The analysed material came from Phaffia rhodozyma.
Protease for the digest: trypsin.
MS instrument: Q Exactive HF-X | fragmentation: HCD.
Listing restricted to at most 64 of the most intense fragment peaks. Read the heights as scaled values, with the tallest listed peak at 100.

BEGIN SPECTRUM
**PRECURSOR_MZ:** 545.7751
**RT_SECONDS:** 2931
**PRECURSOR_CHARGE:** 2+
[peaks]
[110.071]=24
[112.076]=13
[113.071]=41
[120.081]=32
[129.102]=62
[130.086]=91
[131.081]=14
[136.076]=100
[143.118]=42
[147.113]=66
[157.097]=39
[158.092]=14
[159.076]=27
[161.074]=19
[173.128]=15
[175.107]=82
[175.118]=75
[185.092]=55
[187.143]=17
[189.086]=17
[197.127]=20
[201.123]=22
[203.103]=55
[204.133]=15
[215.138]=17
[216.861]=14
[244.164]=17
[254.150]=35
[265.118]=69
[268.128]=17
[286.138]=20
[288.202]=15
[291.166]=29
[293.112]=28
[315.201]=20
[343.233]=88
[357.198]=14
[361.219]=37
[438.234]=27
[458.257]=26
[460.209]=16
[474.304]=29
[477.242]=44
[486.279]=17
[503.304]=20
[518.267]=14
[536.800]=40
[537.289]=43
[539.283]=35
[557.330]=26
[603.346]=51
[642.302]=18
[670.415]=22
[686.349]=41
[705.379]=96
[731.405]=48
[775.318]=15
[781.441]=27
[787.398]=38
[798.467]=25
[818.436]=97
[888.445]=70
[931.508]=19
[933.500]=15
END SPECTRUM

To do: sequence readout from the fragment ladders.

The precursor m/z of 545.7751 at charge 2+ translates to a neutral mass of 1089.536 Da.

Start at 19.018 (water plus a proton) and follow the y series from the C-terminus:
y1 147.113: +128.095 = K
y2 204.133: +57.020 = G
y3 291.166: +87.033 = S
y4 438.234: +147.068 = F
y5 539.283: +101.049 = T
y6 686.349: +147.066 = F
y7 787.398: +101.049 = T
y8 888.445: +101.047 = T
MH+ exceeds the last y ion by 202.10, corresponding to perhaps T + T

These steps get as far as (202.10 Da)TTFTFSGK, leaving the gaps open.

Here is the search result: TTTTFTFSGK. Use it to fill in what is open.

TT accounts for the 202.10 gap (calc. 202.095).
Total: 1089.534 Da calculated, 1089.536 Da from the precursor.

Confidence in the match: firm, 99%
Marked peaks: 120.081 immonium F, 129.102 y1-H2O, 130.086 y1-NH3, 147.113 y1, 175.107 a2, 185.092 b2-H2O, 203.103 b2, 204.133 y2, 286.138 b3-H2O, 291.166 y3, 438.234 y4, 539.283 y5, 686.349 y6, 787.398 y7, 888.445 y8
Likely also present: YEQIVDPVK, charge 2, m/z 545.79; its peaks: 293.112 b2, 343.233 y3, 458.257 y4, 557.330 y5, 670.415 y6, 798.467 y7